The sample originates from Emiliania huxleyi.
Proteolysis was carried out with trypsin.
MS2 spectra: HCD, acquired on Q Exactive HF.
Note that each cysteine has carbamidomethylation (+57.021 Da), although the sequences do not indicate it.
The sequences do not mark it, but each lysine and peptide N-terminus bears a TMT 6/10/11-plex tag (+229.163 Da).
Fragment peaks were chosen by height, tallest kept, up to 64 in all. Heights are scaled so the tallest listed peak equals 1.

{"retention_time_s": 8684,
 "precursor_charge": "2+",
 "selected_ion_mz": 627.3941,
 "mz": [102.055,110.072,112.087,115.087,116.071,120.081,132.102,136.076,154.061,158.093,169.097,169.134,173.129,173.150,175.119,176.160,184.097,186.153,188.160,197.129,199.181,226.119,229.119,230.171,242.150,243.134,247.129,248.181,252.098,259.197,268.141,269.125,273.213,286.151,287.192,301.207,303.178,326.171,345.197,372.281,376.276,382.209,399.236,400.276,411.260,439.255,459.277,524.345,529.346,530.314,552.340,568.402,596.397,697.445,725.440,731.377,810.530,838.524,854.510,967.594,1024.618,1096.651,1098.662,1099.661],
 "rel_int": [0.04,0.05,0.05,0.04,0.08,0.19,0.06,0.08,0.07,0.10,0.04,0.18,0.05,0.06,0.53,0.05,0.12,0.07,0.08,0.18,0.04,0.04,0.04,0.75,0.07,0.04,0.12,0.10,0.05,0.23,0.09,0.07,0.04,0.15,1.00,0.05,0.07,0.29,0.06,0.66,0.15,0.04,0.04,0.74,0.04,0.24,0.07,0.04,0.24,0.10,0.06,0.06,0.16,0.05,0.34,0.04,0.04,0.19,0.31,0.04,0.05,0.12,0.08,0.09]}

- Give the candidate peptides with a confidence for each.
  GIPVELIQR (confident, 99%)

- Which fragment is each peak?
  102.055	E immonium
112.087	R-NH3 immonium
158.093	y1-NH3
169.134	internal-PV-CO
175.119	y1
197.129	internal-PV
229.119	internal-VE
230.171	cleaved tag
242.150	internal-IQ
243.134	internal-EL
259.197	a1
286.151	y2-NH3
287.192	b1
303.178	y2
326.171	internal-PVE
372.281	a2
399.236	y3-NH3
400.276	b2
439.255	internal-IPVE
529.346	y4
552.340	internal-PVELI
568.402	a4
596.397	b4
697.445	a5
725.440	b5
810.530	a6
838.524	b6
854.510	y7
967.594	y8

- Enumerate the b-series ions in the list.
  b1, b2, b4, b5 and b6.

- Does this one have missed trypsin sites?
  None.

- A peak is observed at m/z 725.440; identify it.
  For m/z 725.440, the assignment is b5: the first 5 residues (GIPVE), charge 1+.

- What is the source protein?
  UBA domain-containing protein (EMIHUDRAFT_441197, R1DHW9), residues 27 to 35 (shared; other genes: 2).